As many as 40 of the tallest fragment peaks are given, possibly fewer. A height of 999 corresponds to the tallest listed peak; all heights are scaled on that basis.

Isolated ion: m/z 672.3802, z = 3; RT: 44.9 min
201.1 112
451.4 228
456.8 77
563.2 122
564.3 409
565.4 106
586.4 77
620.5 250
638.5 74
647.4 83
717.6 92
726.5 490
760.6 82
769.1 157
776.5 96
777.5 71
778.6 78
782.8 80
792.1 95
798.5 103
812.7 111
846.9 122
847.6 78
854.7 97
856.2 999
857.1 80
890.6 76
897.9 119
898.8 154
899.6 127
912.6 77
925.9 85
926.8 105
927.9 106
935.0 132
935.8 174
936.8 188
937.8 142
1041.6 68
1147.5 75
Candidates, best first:
* [iTRAQ8plex]-SSPAITLENPDIK[iTRAQ8plex], carrying a sodium ion in place of a proton (+21.982 Da) at an undetermined site (confidence 90%)
Source protein: NADH-cytochrome b5 reductase 3 (Cyb5r3, P20070); Neutral mass: 2014.119 Da
Fragment annotation: 451.4 = y1 +K[iTRAQ8plex]; 564.3 = y2 +I; 776.5 = y4 +PD; 890.6 = y5 +N; 1041.6 = y6 +E[Cation:Na]; 769.1 = y11++; 812.7 = y12++ +S; 647.4 = b4; 563.2 = b8++; 620.5 = b9++ +N; 726.5 = b11++ +PD; 782.8 = b12++ +I; 717.6 = b11-H2O++; 565.4 = y2 isotope

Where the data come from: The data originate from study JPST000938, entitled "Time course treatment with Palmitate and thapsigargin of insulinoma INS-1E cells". The sample was obtained from Rattus rattus. Sample details: material: INS-1E insulinoma cells; strain: INS-1E. Digest: trypsin. The instrument in this experiment was LTQ Orbitrap Velos; ions were fragmented by CID. Fragment masses are of low resolution, good to about 0.5 m/z.